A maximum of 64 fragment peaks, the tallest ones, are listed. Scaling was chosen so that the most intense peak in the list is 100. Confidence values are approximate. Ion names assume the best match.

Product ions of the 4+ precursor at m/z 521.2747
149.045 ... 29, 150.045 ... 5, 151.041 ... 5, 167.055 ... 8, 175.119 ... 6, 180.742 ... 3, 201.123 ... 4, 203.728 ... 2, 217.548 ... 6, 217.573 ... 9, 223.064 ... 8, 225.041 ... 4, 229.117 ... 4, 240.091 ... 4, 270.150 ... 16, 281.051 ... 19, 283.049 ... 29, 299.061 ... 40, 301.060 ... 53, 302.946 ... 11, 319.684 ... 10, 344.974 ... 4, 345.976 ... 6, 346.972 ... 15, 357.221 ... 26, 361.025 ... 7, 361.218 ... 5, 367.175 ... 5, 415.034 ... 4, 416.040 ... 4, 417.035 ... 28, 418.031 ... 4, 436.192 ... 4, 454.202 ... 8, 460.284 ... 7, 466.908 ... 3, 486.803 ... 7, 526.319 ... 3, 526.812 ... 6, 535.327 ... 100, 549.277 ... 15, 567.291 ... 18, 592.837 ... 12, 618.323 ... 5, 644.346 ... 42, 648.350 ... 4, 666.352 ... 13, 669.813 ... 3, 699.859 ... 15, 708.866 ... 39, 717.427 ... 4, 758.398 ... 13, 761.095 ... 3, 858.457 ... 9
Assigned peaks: y1 (175.119), y3 (361.218), y4 (460.284), y6 (717.427), y8^2+ (486.803), y9^2+ (535.327), y9^3+ (357.221), y10^2+ (592.837), y11^2+ (644.346), y12^2+ (708.866), y13^2+ (758.398), y15^2+ (858.457), y16^3+ (618.323), b4 (367.175), b5 (454.202), b6 (567.291), b7 (666.352), y9-H2O^2+ (526.319), y9-NH3^2+ (526.812), y12-H2O^2+ (699.859), b5-H2O (436.192), b6-H2O (549.277), b7-H2O (648.350), internal SI (201.123), internal VE (229.117)
Shortlist: {"ASAHSIVECDPVRKEVSVR": "99%"}
PTMs: none | Precursor mass error: +0.4 ppm | Explained intensity: 52% | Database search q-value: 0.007 | Protein match: Kinesin-like protein KIF11 (KIF11, P52732)

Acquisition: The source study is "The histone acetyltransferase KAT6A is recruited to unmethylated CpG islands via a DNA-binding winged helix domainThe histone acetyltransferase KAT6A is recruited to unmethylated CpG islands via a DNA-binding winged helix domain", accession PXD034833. The sample originates from Homo sapiens. Enzyme used for proteolysis: trypsin. The spectra come from Q Exactive HF, and fragmentation was by HCD.